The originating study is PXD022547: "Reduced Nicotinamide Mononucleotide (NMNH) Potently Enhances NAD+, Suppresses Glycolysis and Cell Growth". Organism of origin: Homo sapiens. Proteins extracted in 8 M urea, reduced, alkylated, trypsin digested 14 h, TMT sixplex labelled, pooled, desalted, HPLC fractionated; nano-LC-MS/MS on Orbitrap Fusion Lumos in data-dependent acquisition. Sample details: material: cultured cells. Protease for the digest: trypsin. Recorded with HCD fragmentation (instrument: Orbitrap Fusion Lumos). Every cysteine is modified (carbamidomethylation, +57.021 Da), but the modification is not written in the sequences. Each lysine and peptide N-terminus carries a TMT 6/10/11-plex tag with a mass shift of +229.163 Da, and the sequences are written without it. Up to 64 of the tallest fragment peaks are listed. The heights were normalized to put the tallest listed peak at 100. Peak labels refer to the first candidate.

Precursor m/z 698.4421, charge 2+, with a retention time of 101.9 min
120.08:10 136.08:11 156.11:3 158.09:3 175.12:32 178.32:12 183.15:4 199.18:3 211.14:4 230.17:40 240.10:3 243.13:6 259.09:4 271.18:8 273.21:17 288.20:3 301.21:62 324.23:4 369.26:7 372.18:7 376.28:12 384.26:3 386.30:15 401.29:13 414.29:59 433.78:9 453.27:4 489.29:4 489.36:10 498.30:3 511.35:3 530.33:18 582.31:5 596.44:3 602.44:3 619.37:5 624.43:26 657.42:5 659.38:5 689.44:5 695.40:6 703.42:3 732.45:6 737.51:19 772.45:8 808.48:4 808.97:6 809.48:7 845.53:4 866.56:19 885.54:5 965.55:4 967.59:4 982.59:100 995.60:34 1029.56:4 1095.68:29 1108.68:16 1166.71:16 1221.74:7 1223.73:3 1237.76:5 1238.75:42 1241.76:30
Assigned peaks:
  175.12 y1
  288.20 y2
  401.29 y3
  530.33 y4
  659.38 y5
  772.45 y6
  885.54 y7
  982.59 y8
  1095.68 y9
  301.21 b1
  414.29 b2
  511.35 b3
  624.43 b4
  737.51 b5
  866.56 b6
  995.60 b7
  1108.68 b8
  158.09 y1-17
  271.18 y2-17
  384.26 y3-17
  273.21 a1
  386.30 a2
  596.44 a4
  689.44 prec-18(2+)
  183.15 int. LP-28
  211.14 int. LP
  243.13 int. LE
  259.09 int. EE
  324.23 int. LPI
  372.18 int. LEE
  453.27 int. PILE
  582.31 int. PILEE
  695.40 int. PILEEL
  230.17 whole tag
Candidate: ALPILEELLR
Certainty: confident, 99%
Modifications: only the fixed ones | Calculated monoisotopic mass: 1394.8700 Da | Mass error: -0.2 ppm | Explained intensity: 71% | Bonds covered: 9 of 9 | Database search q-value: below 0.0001 | Protein: Protein O-mannosyl-transferase TMTC3 (TMTC3, Q6ZXV5) | Location: 722-731 | Protein's organism: Homo sapiens | Residues whose order the peaks leave open: none